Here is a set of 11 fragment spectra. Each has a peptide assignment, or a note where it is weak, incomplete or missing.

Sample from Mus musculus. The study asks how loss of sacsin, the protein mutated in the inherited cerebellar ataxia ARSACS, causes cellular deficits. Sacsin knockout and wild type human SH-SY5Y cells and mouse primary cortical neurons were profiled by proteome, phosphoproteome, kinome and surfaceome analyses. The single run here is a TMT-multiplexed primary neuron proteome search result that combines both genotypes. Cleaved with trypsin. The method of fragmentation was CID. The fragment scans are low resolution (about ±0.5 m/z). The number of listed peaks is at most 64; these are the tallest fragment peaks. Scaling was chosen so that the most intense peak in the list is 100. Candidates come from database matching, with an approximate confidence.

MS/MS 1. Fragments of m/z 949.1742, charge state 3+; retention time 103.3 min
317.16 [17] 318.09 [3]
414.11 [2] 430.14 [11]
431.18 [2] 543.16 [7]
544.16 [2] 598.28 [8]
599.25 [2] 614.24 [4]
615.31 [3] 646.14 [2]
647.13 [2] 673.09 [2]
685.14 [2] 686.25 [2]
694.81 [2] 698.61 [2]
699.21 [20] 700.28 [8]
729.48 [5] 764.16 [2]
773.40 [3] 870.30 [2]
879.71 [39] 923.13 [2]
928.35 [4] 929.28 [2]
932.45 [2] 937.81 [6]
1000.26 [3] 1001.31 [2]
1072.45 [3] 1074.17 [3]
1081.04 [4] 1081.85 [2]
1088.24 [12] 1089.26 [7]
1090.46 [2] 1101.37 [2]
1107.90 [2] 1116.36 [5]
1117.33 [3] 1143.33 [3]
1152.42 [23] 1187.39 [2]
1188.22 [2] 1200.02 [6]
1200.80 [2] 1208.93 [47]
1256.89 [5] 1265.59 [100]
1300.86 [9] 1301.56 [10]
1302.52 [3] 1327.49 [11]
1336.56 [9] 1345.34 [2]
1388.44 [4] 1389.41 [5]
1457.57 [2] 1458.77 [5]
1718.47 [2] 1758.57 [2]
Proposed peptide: (+229.16)-LAALTPGFTGADISNVC(+57.02)NEAALIAAR
Assignment confidence: high
Chemical formula: C121[13C]4H206N33[15N]O39S
Theoretical neutral mass: 2844.5007 Da
Bond coverage: 16 of 25
Protein match: Mitochondrial inner membrane m-AAA protease component AFG3L1 (Afg3l1, Q920A7)
Explained peaks:
ion	m/z
y3	317.16
b2	414.11
y4	430.14
y4 iso1	431.18
y5	543.16
y5 iso1	544.16
b4	598.28
b4 iso1	599.25
y6	614.24
y13^2+	694.81
b5	699.21
b5 iso1	700.28
b13^2+	729.48
b16^2+	879.71
y9	928.35
y9 iso1	929.28
y21^2+	1074.17
b19^2+	1081.04
y10	1088.24
y10 iso1	1089.26
b9	1101.37
b21^2+	1152.42
y11	1187.39
y11 iso1	1188.22
b22^2+	1208.93
b23^2+	1265.59
b24^2+	1300.86
y12	1301.56
y12 iso1	1302.52
b25^2+	1336.56
y13	1388.44
b13	1457.57

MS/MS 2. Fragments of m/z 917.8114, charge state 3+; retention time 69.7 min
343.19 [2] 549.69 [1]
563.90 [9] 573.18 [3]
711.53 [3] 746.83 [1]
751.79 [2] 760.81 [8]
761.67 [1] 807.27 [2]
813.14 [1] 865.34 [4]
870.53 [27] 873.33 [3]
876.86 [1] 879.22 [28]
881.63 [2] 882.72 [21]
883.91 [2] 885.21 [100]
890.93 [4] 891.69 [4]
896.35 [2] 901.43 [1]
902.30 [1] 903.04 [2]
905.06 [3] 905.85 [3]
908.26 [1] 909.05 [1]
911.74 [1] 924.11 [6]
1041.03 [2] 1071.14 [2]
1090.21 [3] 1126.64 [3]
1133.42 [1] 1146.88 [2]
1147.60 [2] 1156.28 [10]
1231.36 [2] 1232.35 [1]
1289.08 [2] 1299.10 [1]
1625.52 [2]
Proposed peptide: (+229.16)-TLEPVK(+229.16)PPTVPNDYMTS(+79.97)PAR
Assignment confidence: medium
Could also be: (+229.16)-TLEPVK(+229.16)PPTVPNDYMT(+79.97)SPAR (very low)
Explained peaks for the first candidate:
ion	m/z
y3	343.19
b6^2+	563.90
b3	573.18
b9^2+	711.53
b10^2+	760.81
y7-98	807.27
prec-98^3+	885.21
y7	905.06
b13^2+	924.11
y17^2+	1090.21
b6	1126.64
y10-98	1133.42
b17-98^2+	1156.28
y10	1231.36

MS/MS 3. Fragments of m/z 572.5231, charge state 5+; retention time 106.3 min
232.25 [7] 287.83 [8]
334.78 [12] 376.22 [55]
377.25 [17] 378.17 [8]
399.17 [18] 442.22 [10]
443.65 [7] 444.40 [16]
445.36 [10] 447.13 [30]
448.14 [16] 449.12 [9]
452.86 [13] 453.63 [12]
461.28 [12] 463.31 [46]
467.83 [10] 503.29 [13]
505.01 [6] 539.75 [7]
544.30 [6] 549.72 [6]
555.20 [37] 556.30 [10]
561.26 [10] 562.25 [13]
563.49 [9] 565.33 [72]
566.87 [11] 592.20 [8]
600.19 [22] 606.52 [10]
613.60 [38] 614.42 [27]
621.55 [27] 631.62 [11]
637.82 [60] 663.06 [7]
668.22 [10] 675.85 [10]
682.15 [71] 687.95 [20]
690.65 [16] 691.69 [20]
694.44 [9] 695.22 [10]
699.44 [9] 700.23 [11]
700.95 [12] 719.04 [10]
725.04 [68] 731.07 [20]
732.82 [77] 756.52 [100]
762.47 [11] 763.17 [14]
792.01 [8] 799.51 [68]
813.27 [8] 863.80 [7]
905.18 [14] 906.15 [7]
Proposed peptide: (+229.16)-LVIIEGDLERTEERAELAESK(+229.16)
Assignment confidence: high
Chemical formula: C118[13C]8H214N30[15N]2O42
Theoretical neutral mass: 2857.5802 Da
Bond coverage: 8 of 20
Protein match: Tropomyosin alpha-3 chain (Tpm3, P21107)
Explained peaks:
ion	m/z
y2^2+	232.25
y1	376.22
y1 iso1	377.25
b2	442.22
y2	463.31
b3	555.20
b3 iso1	556.30
y8^2+	566.87
y3	592.20
b17^3+	732.82
b18^3+	756.52
b12^2+	799.51
b13^2+	863.80

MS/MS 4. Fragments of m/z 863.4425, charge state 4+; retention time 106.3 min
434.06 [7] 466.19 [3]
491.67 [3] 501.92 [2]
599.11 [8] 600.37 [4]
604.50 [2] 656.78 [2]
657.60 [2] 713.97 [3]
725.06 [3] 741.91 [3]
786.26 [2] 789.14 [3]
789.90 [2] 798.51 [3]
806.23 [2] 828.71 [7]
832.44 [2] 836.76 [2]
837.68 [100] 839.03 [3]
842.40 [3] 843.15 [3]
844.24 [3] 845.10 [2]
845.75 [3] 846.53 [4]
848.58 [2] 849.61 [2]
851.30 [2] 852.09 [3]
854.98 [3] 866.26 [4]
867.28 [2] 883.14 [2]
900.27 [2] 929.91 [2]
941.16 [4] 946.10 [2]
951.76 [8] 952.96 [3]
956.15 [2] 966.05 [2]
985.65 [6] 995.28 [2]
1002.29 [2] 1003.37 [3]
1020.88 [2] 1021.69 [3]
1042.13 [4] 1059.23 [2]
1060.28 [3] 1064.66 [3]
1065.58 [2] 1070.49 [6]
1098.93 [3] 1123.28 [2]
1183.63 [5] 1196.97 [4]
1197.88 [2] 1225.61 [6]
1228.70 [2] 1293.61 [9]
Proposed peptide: (+229.16)-TQGSVSAAAGPVGGGGGAMGGLASGGDVEPGLPVEVR
Assignment confidence: fairly high
Chemical formula: C142[13C]4H241N42[15N]O51S
Theoretical neutral mass: 3449.7412 Da
Bond coverage: 6 of 36
Protein match: FMR1 autosomal homolog 2 (Fxr2, A0A991EKZ2)
Explained peaks:
ion	m/z
y5	599.11
b6	789.14
y18^2+	854.98
y8	866.26
y8 iso1	867.28
b23^2+	1020.88
b10	1059.23
b29^2+	1293.61

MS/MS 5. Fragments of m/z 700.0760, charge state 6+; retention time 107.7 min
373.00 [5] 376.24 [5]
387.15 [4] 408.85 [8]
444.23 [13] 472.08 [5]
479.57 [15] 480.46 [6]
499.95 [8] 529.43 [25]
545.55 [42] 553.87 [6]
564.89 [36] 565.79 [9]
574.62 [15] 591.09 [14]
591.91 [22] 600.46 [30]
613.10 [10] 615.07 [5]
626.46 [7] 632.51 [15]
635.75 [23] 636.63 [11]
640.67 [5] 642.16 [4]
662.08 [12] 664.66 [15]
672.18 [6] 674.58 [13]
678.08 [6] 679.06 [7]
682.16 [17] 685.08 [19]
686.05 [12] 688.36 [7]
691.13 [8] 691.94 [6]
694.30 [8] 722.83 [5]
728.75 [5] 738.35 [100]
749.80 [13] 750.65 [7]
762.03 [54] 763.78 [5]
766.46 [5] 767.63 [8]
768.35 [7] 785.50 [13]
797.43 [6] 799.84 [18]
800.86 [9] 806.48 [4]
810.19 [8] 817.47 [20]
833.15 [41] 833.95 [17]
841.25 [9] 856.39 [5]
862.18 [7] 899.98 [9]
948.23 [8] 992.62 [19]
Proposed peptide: (+229.16)-GSSAAAAAAAVAAAVETVTIAPPLAISPQQVPQTLPIRK(+229.16)
Assignment confidence: fairly high
Chemical formula: C182[13C]8H322N48[15N]2O55
Theoretical neutral mass: 4194.4146 Da
Bond coverage: 6 of 38
Protein match: Chromodomain-helicase-DNA-binding protein 5 (Chd5, A2A8L1)
Explained peaks:
ion	m/z
y1	376.24
b12^2+	564.89
y19^3+	762.03
y12^2+	817.47
y21^3+	833.15
b20-18^2+	948.23
b21^2+	992.62

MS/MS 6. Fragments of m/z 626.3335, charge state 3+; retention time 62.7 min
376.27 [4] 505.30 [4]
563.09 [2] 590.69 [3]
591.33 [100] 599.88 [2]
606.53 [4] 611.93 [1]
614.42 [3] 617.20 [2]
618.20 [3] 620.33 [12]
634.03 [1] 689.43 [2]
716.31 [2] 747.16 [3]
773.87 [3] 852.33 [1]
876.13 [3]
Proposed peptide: (+229.16)-RLFYSTFATDDRR
Assignment confidence: fairly high
Chemical formula: C81[13C]4H130N23[15N]O24
Theoretical neutral mass: 1875.9794 Da
Bond coverage: 1 of 12
Protein match: Enoyl-CoA hydratase, mitochondrial (Echs1, Q8BH95)
Explained peaks:
ion	m/z
prec-18^3+	620.33
b11^2+	773.87

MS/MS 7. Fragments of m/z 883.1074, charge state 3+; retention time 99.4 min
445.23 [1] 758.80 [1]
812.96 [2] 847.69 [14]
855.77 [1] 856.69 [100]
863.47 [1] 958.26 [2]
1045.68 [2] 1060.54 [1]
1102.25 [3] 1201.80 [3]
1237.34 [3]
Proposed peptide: (+229.16)-C(+57.02)VVLSWQGGGGDAASSQEALQAAR
Assignment confidence: low
Explained peaks:
ion	m/z
y4	445.23
y10	1060.54
b20^2+	1102.25
b22^2+	1201.80
b23^2+	1237.34

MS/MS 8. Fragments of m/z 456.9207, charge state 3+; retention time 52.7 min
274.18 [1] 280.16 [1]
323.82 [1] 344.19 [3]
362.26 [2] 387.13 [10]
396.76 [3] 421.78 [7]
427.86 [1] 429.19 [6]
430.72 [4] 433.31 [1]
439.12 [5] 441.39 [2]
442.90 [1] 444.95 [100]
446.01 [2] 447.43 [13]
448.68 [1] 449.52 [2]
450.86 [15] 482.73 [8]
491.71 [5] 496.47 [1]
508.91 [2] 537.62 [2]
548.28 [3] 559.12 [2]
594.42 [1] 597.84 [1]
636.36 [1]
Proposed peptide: (+229.16)-WGYSSTAIVR
Assignment confidence: high
Chemical formula: C60[13C]4H98N15[15N]O17
Theoretical neutral mass: 1367.7400 Da
Bond coverage: 2 of 9
Protein match: Lysosomal alpha-glucosidase (Gaa, P70699)
Explained peaks:
ion	m/z
y3	387.13
b5-18^2+	396.76
a2	444.95
b6-18^2+	447.43
prec-18^3+	450.86
b7-18^2+	482.73
b7^2+	491.71
b8^2+	548.28

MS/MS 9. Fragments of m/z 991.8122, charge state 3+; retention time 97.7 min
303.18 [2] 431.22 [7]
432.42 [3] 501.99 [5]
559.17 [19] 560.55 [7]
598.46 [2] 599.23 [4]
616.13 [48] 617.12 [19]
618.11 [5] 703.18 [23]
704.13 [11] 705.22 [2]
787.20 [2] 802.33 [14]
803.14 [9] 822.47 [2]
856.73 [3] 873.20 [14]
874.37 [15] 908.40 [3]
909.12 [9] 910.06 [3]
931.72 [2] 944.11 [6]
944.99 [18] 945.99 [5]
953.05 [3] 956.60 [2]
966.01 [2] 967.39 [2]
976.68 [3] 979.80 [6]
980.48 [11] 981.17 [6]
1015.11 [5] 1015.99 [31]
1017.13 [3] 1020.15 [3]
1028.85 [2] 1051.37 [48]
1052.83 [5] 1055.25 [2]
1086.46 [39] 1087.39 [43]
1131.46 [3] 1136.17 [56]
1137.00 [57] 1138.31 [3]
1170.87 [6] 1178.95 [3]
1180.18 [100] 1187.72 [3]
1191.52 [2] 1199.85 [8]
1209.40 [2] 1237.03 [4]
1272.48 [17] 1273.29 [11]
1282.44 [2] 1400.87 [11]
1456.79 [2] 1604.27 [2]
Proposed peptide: (+229.16)-GPADMASQC(+57.02)WGAAAAAAAAAAAVSGGAQQR
Assignment confidence: fairly high
Chemical formula: C120[13C]4H198N39[15N]O41S2
Theoretical neutral mass: 2972.4184 Da
Bond coverage: 12 of 29
Protein match: AT-rich interactive domain-containing protein 1A (Arid1a, A2BH40)
Explained peaks:
ion	m/z
y2	303.18
y3	431.22
y4	501.99
y5	559.17
y6-17	599.23
y6	616.13
y6 iso1	617.12
y7	703.18
y7 iso1	704.13
y8	802.33
y8 iso1	803.14
y9 or b16^2+	873.20
b17^2+	909.12
b19^2+	979.80
b21^2+	1051.37
y12	1086.46
b23^2+	1136.17
y25^2+	1137.00
b27^2+	1272.48

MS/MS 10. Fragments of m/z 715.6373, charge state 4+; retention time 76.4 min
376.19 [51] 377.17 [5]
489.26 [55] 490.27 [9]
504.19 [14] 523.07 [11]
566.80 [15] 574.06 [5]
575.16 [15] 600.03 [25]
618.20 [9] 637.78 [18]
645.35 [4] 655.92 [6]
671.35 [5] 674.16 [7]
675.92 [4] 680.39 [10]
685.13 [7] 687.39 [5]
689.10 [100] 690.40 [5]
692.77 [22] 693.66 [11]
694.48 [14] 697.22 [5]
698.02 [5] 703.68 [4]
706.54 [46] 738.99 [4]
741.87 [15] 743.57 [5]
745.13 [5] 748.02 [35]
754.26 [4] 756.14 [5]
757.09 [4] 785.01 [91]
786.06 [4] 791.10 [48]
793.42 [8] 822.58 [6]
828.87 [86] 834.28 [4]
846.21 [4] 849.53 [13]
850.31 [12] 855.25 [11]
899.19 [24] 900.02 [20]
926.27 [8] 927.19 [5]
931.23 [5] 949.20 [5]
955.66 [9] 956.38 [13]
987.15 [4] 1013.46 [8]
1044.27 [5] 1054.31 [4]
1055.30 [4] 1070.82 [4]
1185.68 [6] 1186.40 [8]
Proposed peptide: (+229.16)-WRVENQENVSNLVIDDTELK(+229.16)
Assignment confidence: high
Chemical formula: C119[13C]8H205N31[15N]2O41
Theoretical neutral mass: 2858.5180 Da
Bond coverage: 8 of 19
Protein match: Adenylyl cyclase-associated protein 1 (Cap1, P40124)
Explained peaks:
ion	m/z
y1	376.19
y1 iso1	377.17
y2	489.26
y2 iso1	490.27
y3	618.20
b3	671.35
b9^2+	692.77
b11^2+	793.42
b14^2+	956.38
b15^2+	1013.46
b18^2+	1186.40

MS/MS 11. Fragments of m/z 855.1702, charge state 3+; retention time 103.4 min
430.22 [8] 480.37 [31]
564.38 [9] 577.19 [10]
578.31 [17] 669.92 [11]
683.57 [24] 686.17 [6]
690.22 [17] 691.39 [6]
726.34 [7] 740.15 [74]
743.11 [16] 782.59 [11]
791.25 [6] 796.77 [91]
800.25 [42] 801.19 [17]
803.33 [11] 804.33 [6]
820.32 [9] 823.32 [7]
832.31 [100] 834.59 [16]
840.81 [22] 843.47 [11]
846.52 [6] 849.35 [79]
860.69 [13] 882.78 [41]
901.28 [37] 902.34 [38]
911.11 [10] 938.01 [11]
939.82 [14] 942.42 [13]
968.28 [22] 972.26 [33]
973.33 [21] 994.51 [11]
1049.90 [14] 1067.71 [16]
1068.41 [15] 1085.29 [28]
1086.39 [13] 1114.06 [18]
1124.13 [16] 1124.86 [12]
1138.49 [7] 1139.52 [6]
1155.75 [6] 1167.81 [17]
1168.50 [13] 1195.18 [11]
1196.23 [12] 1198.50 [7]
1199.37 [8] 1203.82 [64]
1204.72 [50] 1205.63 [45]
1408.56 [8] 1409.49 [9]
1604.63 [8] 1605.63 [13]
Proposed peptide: (+229.16)-SLFLLRPVPILLATGGGYAGYR
Assignment confidence: high
Chemical formula: C119[13C]4H196N29[15N]O29
Theoretical neutral mass: 2562.4889 Da
Bond coverage: 18 of 21
Protein match: Phosphatidylserine decarboxylase proenzyme, mitochondrial (Pisd, Q8BSF4)
Explained peaks:
ion	m/z
b2	430.22
b6^2+	480.37
b3	577.19
b8^2+	578.31
b10^2+	683.57
y6	686.17
b4	690.22
b4 iso1	691.39
b11^2+	740.15
y7	743.11
b12^2+	796.77
y8	800.25
y8 iso1	801.19
b5	803.33
b5 iso1	804.33
b13^2+	832.31
prec-18^3+	849.35
b14^2+	882.78
y9	901.28
b15^2+	911.11
y18^2+	938.01
b16^2+	939.82
b6-17	942.42
b17^2+	968.28
y10	972.26
y10 iso1	973.33
y19^2+	994.51
b18^2+	1049.90
y20^2+	1067.71
y11 or b19^2+	1085.29
b20^2+	1114.06
y21^2+	1124.13
b8-17	1138.49
b8	1155.75
b21^2+	1195.18
y12	1198.50
y14	1408.56
y14 iso1	1409.49
y16	1604.63